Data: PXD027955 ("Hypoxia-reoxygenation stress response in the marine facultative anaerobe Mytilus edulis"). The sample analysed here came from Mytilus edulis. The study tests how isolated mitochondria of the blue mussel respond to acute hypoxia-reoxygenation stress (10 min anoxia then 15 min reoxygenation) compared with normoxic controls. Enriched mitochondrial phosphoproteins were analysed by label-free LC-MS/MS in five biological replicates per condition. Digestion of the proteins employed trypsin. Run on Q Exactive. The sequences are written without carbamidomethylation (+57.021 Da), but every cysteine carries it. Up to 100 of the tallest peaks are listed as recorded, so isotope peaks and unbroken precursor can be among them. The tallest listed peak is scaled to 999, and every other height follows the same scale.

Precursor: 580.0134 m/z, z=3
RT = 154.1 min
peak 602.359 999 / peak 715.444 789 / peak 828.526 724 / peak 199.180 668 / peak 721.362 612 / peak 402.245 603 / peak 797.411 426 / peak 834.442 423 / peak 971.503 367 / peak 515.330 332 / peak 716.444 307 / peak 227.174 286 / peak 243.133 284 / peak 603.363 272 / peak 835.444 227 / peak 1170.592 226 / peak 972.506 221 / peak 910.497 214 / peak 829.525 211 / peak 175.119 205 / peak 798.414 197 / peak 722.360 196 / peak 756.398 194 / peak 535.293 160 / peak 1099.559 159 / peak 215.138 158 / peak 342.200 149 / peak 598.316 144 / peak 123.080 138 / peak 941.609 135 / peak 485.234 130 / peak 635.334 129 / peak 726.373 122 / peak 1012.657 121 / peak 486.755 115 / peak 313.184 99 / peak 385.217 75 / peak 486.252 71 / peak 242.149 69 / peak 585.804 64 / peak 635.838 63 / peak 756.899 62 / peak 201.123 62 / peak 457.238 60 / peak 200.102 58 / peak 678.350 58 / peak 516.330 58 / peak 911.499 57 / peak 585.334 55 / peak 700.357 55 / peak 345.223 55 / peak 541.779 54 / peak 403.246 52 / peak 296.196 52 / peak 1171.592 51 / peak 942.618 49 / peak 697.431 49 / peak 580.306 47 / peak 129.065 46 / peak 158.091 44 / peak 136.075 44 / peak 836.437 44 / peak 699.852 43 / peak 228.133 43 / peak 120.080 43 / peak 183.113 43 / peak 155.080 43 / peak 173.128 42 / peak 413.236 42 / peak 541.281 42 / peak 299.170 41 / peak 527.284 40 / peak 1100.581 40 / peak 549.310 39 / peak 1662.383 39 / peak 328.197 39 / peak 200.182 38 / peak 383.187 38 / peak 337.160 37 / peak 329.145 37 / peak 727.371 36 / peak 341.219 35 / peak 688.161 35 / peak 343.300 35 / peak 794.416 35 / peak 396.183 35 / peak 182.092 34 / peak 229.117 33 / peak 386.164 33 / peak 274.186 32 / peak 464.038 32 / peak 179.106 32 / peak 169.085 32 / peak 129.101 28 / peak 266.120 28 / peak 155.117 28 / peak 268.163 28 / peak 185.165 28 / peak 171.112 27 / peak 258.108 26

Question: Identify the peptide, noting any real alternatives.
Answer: AGAEGVLQAILLSLGGLR
Match confidence: 99%
Competing matches: nothing close

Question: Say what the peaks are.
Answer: 175.119 y1 | 345.223 y3 | 402.245 y4 | 515.330 y5 | 602.359 y6 | 715.444 y7 | 828.526 y8 | 941.609 y9 | 1012.657 y10 | 129.065 b2 | 200.102 b3 | 329.145 b4 | 386.164 b5 | 485.234 b6 | 598.316 b7 | 726.373 b8 | 797.411 b9 | 910.497 b10 | 158.091 y1-NH3 | 328.197 y3-NH3 | 385.217 y4-NH3 | 585.334 y6-NH3 | 697.431 y7-H2O | 182.092 b3-H2O | 457.238 a6 | 171.112 internal LG | 173.128 internal LS-CO | 183.113 internal LS-H2O | 201.123 internal LS | 228.133 internal LGG | 242.149 internal LQ | 258.108 internal GAE | 313.184 internal LQA | 341.219 internal VLQ | 403.246 y4 iso1 | 516.330 y5 iso1 | 603.363 y6 iso1 | 716.444 y7 iso1 | 727.371 b8 iso1 | 798.414 b9 iso1 | 829.525 y8 iso1 | 911.499 b10 iso1 | 942.618 y9 iso1
Likely also present: LILEVAQHLGENFVR (3+), giving 227.174 b2 | 274.186 y2 | 535.293 y4 | 721.362 y6 | 834.442 y7 | 971.503 y8 | 1099.559 y9 | 1170.592 y10